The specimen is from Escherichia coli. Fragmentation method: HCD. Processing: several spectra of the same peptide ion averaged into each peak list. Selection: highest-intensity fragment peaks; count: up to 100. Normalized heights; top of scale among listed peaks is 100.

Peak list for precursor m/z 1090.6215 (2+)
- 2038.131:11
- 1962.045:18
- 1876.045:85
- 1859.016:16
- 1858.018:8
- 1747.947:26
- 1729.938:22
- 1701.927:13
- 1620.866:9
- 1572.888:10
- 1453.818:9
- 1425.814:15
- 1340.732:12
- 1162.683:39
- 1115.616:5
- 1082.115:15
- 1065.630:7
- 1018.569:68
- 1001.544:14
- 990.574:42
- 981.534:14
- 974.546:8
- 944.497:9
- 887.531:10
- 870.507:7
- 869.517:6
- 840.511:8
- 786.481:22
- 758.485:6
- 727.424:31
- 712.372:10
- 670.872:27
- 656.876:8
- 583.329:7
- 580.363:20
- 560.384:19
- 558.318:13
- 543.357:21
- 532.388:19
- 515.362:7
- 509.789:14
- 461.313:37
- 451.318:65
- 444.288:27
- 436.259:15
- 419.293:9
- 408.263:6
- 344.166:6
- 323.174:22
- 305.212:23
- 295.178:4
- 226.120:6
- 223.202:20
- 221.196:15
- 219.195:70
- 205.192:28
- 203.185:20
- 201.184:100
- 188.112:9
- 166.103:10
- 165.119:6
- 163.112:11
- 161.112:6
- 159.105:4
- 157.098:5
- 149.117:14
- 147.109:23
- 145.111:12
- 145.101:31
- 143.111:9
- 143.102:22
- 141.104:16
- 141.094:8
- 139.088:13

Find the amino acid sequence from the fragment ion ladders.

Since the precursor at m/z 1090.6215 has charge 2+, its neutral mass is 2179.228 Da.

Start at 19.018 (water plus a proton) and follow the y series from the C-terminus:
y1 451.318: +432.300 = K(+304.21)
y2 580.363: +129.045 = E
y3 727.424: +147.061 = F
y4 840.511: +113.087 = L/I
y6 1065.630: +225.119 = possibly P + Q
y7 1162.683: +97.053 = P
y(n) 1620.866: +458.183 = unidentified residues
Last y -> MH+ (whole peptide): 559.37 = possibly R + V, after taking off the terminal +304.21

b series, N-terminal residue first, counted from a proton (1.007):
b1 461.313: +460.306 = R with the terminal +304.21
b2 560.384: +99.071 = V
b4 786.481: +226.097 = possibly E + P
b5 887.531: +101.050 = T
b6 1018.569: +131.038 = M
b7 1115.616: +97.047 = P
b9 1340.732: +225.116 = possibly P + Q
b10 1453.818: +113.086 = L/I
b12 1729.938: +276.120 = possibly E + F
From the last b ion to the whole peptide (MH+ - H2O): 432.29 = K(+304.21)

That gives (itraq8)-RV(226.097 Da)TMP(225.116 Da)LFEK(itraq8); these steps do not settle the rest. Mass does not tell L from I, so L stands for either.

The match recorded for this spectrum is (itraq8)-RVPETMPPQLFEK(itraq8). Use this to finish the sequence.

PE weighs 226.095, for the gap of 226.097.
PQ weighs 225.111, for the gap of 225.116.
Peptide mass: 2179.228 Da (calculated).

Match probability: 99%
Peak labels: 305.21 is tag ion; 323.17 is PPQ internal; 436.26 is PPQL internal; 451.32 is y(1); 461.31 is b(1); 509.79 is b(6)(2+); 532.39 is a(2); 543.36 is b(2)-NH3; 558.32 is b(7)(2+); 560.38 is b(2); 580.36 is y(2); 583.33 is PPQLF internal; 670.87 is b(9)(2+); 712.37 is PPQLFE internal; 727.42 is y(3); 758.49 is a(4); 786.48 is b(4); 840.51 is y(4); 869.52 is b(5)-H2O; 870.51 is b(5)-NH3; 887.53 is b(5); 990.57 is a(6); 1001.54 is b(6)-NH3; 1018.57 is b(6); 1065.63 is y(6); 1082.12 is precursor-NH3(2+); 1115.62 is b(7); 1162.68 is y(7); 1340.73 is b(9); 1425.81 is a(10); 1453.82 is b(10); 1620.87 is y(11); 1701.93 is y(12)-H2O; 1729.94 is b(12)